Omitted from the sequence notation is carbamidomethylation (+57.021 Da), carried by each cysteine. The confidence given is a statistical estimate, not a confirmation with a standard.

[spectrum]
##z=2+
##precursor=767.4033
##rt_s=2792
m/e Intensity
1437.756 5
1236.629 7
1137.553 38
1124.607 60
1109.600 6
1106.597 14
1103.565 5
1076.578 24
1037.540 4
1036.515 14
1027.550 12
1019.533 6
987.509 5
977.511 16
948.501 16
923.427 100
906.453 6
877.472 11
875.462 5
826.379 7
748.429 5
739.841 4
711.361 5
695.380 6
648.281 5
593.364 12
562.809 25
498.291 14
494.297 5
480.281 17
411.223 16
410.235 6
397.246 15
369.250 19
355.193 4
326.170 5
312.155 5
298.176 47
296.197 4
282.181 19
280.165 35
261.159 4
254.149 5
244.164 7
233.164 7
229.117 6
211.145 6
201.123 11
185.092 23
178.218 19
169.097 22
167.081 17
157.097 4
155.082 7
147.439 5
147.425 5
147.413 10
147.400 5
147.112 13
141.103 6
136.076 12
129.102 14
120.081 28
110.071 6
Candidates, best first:
- PSLVTLPGFNTMEK | 0.99
Modified residues: none
Elemental formula: C69H112N16O21S
Observed mass: 1532.792 Da
Peptide ends: one end was not made by the enzyme
Marked peaks:
- y1, 147.112
- y7, 826.379
- y8, 923.427
- y9, 1036.515
- y10, 1137.553
- y11, 1236.629
- b2, 185.092
- b3, 298.176
- b4, 397.246
- b5, 498.291
- y1-H2O, 129.102
- b2-H2O, 167.081
- b3-H2O, 280.165
- b5-H2O, 480.281
- b6-H2O, 593.364
- b11-H2O, 1109.600
- a2, 157.097
- a4, 369.250
- internal PG, 155.082
- internal SL, 201.123
- internal LP, 211.145
- internal PGFNTM, 648.281
- immonium F, 120.081

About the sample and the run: Instrument: Orbitrap Fusion ETD; fragmentation: HCD. These are synthetic peptides, not a digest.